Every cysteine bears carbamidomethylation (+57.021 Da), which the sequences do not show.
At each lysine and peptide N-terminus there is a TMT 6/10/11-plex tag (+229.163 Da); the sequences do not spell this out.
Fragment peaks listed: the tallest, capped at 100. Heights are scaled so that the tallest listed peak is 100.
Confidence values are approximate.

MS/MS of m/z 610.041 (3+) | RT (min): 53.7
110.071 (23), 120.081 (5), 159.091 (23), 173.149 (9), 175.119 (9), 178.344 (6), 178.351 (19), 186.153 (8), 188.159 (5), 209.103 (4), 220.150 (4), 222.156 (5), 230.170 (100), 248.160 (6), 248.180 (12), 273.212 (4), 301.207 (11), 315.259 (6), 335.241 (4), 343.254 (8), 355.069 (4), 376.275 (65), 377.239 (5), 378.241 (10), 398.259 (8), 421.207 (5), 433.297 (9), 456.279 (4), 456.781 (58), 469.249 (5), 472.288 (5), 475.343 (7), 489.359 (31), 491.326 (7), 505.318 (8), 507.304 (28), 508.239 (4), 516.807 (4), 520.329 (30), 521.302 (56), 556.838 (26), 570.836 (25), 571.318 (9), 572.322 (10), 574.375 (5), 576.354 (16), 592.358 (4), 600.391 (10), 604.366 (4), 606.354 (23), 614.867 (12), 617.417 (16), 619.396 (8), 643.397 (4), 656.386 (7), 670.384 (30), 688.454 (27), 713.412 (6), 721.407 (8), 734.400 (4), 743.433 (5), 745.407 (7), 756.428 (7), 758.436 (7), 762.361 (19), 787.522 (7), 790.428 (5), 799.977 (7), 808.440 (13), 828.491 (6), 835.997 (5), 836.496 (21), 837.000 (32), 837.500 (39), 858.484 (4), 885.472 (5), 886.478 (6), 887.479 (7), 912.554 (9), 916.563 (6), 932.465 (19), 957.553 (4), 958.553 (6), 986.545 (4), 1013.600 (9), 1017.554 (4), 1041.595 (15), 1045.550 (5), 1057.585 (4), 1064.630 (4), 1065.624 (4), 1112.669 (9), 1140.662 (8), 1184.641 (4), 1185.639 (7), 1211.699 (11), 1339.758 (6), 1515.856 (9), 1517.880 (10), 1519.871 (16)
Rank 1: LKDD[Dehydrated]EVAQLK [toss-up, 45%]; alternatively LKD[Dehydrated]DEVAQLK [toss-up, 45%]
From protein: L-lactate dehydrogenase B chain (LDHB, P07195)
Residues: 309-318
Protein's organism: Homo sapiens
Precursor neutral mass: 1827.101 Da
Annotation under the best match: 230.170: whole tag; 376.275: y1; 456.781: b4++; 521.302: b5++; 489.359: y2; 670.384: b8++; 688.454: y4; 570.836: b6++; 606.354: b7++; 617.417: y3; 1041.595: b5; 1211.699: b7; 600.391: y3-NH3; 1112.669: a6; 1013.600: a5; 912.554: b4; 343.254: b1; 1140.662: b6; 787.522: y5; 315.259: a1; 916.563: y6; 1339.758: b8; 743.433: y9++; 604.366: precursor-NH3+++

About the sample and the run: Organisms in this study: Homo sapiens and Mus musculus. The sample: material: patient-derived xenograft tumor; clinical group: ER-positive breast cancer; fraction: 04. The proteins underwent trypsin digestion. Spectra were recorded on LTQ Orbitrap using HCD fragmentation.